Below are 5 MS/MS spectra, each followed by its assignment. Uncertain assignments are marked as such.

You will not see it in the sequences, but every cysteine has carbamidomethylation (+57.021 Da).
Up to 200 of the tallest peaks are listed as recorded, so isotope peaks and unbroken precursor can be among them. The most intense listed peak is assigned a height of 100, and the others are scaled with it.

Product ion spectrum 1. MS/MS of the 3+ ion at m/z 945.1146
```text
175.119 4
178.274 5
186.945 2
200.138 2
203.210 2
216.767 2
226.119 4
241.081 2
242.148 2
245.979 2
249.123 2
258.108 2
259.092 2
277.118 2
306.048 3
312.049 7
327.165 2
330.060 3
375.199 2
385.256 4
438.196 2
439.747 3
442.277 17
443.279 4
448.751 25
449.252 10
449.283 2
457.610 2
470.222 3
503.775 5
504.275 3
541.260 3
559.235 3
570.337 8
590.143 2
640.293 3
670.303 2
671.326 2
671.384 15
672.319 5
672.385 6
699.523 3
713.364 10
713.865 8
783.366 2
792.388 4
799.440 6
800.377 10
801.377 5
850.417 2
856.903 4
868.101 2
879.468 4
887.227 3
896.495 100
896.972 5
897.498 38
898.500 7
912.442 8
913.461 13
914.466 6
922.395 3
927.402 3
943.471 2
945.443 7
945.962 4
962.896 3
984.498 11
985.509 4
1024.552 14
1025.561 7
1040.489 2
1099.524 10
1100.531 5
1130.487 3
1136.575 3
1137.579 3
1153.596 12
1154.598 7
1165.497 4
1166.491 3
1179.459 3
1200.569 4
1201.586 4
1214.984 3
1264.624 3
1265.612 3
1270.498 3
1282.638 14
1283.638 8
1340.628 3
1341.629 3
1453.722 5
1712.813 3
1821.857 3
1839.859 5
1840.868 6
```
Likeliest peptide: AKEDDLQLADTAS[Phospho]IEEQPQTQGPIR, probable; or AKEDDLQLADT[Phospho]ASIEEQPQTQGPIR, unlikely
Same sequence; the site is what is uncertain.
PTMs: phosphorylation on S13 | Formula: C115H190N33O48P | Cleavages seen: 18 of 24
Ions assigned (best match):
y8 896.495
y8 isotope 897.498
y8 2+ 448.751
y4 442.277
y6 671.384
y11 1282.638
y9 1024.552
b8 913.461
y10 1153.596
b9 984.498
y8 2+ isotope 449.252
b7 800.377
b10 1099.524
y5 570.337
y11 isotope 1283.638
y10 isotope 1154.598
y8 2nd isotope 898.500
y9 isotope 1025.561
y6 isotope 672.385
y7 799.440
b8 isotope 914.466
b17-H3PO4 isotope 1840.868
b6 672.319
b17-H3PO4 1839.859
b14-H3PO4 1453.722
y9-H2O 2+ 503.775
b10 isotope 1100.531
b7 isotope 801.377
y1 175.119
b9 isotope 985.509
int. QP 226.119
y8-NH3 879.468
y4 isotope 443.279
y3 385.256
b11 isotope 1201.586
b11 1200.569
b10-H2O 2+ 541.260
y8-H2O 2+ 439.747
y9-H2O 2+ isotope 504.275
b13-H3PO4 isotope 1341.629
y10-NH3 1136.575
b13-H3PO4 1340.628
b5 559.235
y11-NH3 1265.612
y11-H2O 1264.624
y10-NH3 isotope 1137.579
int. EQ 258.108
int. EE-H2O 241.081
int. LQ 242.148
int. EE 259.092
b2 200.138
int. PQT 327.165

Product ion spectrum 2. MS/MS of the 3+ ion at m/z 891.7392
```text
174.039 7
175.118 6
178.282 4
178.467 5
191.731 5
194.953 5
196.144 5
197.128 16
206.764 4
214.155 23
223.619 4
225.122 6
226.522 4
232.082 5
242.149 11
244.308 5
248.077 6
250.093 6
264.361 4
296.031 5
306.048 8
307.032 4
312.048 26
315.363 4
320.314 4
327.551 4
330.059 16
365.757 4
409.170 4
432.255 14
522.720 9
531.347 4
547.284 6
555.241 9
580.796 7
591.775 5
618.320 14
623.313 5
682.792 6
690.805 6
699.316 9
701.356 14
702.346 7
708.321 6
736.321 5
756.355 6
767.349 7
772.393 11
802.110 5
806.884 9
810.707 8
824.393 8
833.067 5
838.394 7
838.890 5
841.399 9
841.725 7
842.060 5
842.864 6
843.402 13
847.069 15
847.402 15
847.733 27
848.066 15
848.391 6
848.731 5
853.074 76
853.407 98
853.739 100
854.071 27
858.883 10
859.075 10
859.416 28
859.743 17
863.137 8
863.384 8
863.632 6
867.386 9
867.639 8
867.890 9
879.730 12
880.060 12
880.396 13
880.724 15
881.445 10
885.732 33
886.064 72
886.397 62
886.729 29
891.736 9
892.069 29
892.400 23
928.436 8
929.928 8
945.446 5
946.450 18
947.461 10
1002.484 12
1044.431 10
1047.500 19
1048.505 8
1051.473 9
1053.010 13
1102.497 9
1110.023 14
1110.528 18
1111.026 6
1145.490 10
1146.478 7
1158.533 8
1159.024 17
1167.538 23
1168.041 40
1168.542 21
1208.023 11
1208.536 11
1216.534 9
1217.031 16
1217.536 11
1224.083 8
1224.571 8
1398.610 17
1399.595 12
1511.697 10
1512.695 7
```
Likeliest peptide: QLDNTNEIRDSELTSSAT[Phospho]ADREK, probable
PTMs: phosphorylation on T18 | Formula: C103H174N33O48P | Cleavages seen: 11 of 22
Ions assigned:
precursor-NH3 3+ 886.064
precursor-NH3 3+ isotope 886.397
y21-H3PO4 2+ isotope 1168.041
precursor-H2O 3+ 885.732
precursor-NH3 3+ 2nd isotope 886.729
y8-H3PO4 859.416
y21-H3PO4 2+ 1167.538
a2 214.155
y21-H3PO4 2+ 2nd isotope 1168.542
y10-H3PO4 1047.500
y9-H3PO4 946.450
y20-H3PO4 2+ isotope 1110.528
b12-NH3 1398.610
y20 2+ 1159.024
y21 2+ isotope 1217.031
y5 618.320
y20-H3PO4 2+ 1110.023
y3 432.255
y6-H3PO4 701.356
y19-H3PO4 2+ 1053.010
b12-NH3 isotope 1399.595
y18-H3PO4 2+ 1002.484
y7-H3PO4 772.393
y21 2+ 2nd isotope 1217.536
b2 242.149
y21-NH3 2+ 1208.023
y21-NH3 2+ isotope 1208.536
precursor-H3PO4 3+ 859.075
y9 1044.431
y10 1145.490
y9-H3PO4 isotope 947.461
b13-NH3 1511.697
b12-H2O 2+ 699.316
precursor 3+ 891.736
y18 2+ 1051.473
y21 2+ 1216.534
y9 2+ 522.720
b5-NH3 555.241
b14-NH3 2+ 806.884
y10-H3PO4 isotope 1048.505
y15-H3PO4 2+ 824.393
y16 2+ 929.928
b8 928.436
y22-H3PO4 2+ 1224.083
y22-H3PO4 2+ isotope 1224.571
y10 isotope 1146.478
y11-H3PO4 2+ 580.796
b13-NH3 isotope 1512.695
b2-NH3 225.122
b13-NH3 2+ 756.355
b12 2+ 708.321
y20-H3PO4 2+ 2nd isotope 1111.026
y4 547.284
b10-NH3 2+ 591.775

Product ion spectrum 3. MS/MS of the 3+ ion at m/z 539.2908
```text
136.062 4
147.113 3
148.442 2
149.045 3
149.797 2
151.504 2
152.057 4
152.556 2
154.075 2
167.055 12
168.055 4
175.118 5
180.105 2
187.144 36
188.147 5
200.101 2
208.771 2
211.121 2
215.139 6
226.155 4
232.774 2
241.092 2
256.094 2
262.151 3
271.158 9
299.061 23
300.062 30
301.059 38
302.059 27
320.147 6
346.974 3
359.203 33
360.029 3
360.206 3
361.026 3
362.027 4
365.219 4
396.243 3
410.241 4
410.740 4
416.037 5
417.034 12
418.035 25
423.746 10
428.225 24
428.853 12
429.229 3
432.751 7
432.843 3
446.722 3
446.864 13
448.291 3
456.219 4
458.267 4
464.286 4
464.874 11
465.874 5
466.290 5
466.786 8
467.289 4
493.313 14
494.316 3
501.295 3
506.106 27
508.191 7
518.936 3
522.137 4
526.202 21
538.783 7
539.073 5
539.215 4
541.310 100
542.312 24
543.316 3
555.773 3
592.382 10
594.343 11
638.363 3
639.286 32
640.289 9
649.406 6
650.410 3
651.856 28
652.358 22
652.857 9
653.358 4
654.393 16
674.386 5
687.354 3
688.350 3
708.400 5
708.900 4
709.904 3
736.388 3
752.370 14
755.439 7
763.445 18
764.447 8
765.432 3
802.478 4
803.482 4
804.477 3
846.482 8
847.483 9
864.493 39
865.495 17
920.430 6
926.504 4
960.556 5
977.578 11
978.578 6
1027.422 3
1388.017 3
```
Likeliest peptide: KPPGIVGNTLLS[Phospho]PSR, confident
PTMs: phosphorylation on S12 | Formula: C68H119N20O23P | Cleavages seen: 11 of 14
Ions assigned:
y5-H3PO4 541.310
b9 864.493
int. TL-CO 187.144
y3 359.203
y5 639.286
y5-H3PO4 isotope 542.312
y4-H3PO4 428.225
y4 526.202
b8 763.445
b9 isotope 865.495
y6-H3PO4 654.393
b5 493.313
y6 752.370
b10 977.578
b9-H2O 2+ 423.746
b6 592.382
y5-H3PO4 2+ 271.158
y5 isotope 640.289
b8 isotope 764.447
b9-H2O 846.482
y4-H2O 508.191
y7-H3PO4 755.439
b9 2+ 432.751
b7 649.406
y5 2+ 320.147
int. TL 215.139
b10 isotope 978.578
y1 175.118
b10-NH3 960.556
int. TL-CO isotope 188.147
b2 226.155
y9-H3PO4 926.504
int. PPGI 365.219
int. PPGIV 464.286
y5-H3PO4 2nd isotope 543.316
b5 isotope 494.316
y2 262.151
b7 isotope 650.410
y4-H3PO4 isotope 429.229
y3 isotope 360.206
y3 2+ 180.105

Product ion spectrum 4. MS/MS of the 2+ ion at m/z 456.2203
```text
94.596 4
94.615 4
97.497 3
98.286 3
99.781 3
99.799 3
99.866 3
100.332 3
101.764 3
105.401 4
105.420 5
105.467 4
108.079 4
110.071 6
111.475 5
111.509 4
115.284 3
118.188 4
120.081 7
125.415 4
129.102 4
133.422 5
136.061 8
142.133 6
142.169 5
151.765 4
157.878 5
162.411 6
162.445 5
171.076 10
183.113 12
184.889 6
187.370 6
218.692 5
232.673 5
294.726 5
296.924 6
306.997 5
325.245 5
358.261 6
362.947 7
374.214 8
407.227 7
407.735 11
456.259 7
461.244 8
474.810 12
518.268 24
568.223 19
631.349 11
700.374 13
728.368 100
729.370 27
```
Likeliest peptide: IS[Phospho]LGSGAAR, confident
PTMs: phosphorylation on S2 | Formula: C34H63N12O15P | Cleavages seen: 4 of 8
Ions assigned:
y6 518.268
y8-H3PO4 700.374
b2-H3PO4 183.113
y7 631.349
y4 374.214
y5 461.244
precursor-H3PO4 2+ 407.227

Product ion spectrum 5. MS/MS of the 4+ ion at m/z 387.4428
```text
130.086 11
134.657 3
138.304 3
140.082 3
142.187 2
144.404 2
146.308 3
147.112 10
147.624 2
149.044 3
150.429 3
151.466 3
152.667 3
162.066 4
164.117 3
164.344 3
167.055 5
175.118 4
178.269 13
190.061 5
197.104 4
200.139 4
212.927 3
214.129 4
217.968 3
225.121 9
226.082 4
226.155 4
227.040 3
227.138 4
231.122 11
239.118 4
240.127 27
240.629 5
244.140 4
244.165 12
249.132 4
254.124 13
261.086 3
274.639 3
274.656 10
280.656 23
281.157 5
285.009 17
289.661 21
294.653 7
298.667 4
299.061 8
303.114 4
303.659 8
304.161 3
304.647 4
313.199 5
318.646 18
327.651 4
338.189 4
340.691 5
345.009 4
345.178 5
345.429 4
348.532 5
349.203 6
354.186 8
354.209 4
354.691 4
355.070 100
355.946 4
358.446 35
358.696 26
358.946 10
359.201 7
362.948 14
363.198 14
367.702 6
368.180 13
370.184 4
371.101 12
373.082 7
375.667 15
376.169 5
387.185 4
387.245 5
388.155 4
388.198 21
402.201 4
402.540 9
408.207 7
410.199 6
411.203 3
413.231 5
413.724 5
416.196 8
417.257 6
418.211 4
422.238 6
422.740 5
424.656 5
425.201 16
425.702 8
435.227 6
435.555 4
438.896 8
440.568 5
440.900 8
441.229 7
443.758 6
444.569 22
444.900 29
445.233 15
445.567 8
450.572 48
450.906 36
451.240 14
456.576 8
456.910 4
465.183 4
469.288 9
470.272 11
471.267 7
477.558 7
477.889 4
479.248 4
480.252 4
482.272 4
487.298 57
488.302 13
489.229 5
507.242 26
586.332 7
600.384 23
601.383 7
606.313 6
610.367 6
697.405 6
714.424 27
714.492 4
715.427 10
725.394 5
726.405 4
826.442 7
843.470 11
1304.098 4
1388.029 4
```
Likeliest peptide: VGRS[Phospho]SHENLSRPK, possible; or VGRSS[Phospho]HENLSRPK, possible
Same sequence; the site is what is uncertain.
Ions assigned (best match):
y4 487.298
y6 714.424
y5 600.384
b8-H3PO4 2+ 425.201
precursor-H3PO4 4+ 362.948
precursor-H3PO4 4+ isotope 363.198
b7-H3PO4 2+ 368.180
y4 isotope 488.302
y2 244.165
y4-NH3 470.272
y1-NH3 130.086
y7 843.470
y6 isotope 715.427
y1 147.112
y4-H2O 469.288
b8-H3PO4 2+ isotope 425.702
b6-H3PO4 2+ 303.659
y5 isotope 601.383
y7-NH3 826.442
int. NLSR 471.267
b6-H3PO4 606.313
y6-NH3 697.405
y6-NH3 2+ 349.203
y7 2+ 422.238
y7 2+ isotope 422.740
y7-H2O 2+ 413.231
b3 313.199
y7-NH3 2+ 413.724
y2-H2O 226.155
b8-H2O 2+ 465.183
y2-NH3 227.138
b6-H3PO4 2+ isotope 304.161

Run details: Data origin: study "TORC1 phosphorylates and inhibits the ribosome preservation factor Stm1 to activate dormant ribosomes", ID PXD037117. Species in the dataset: Saccharomyces cerevisiae and Homo sapiens. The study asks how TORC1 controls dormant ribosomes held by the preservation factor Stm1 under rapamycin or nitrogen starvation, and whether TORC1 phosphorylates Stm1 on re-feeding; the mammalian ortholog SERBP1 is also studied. Instrument of acquisition: Orbitrap Fusion Lumos.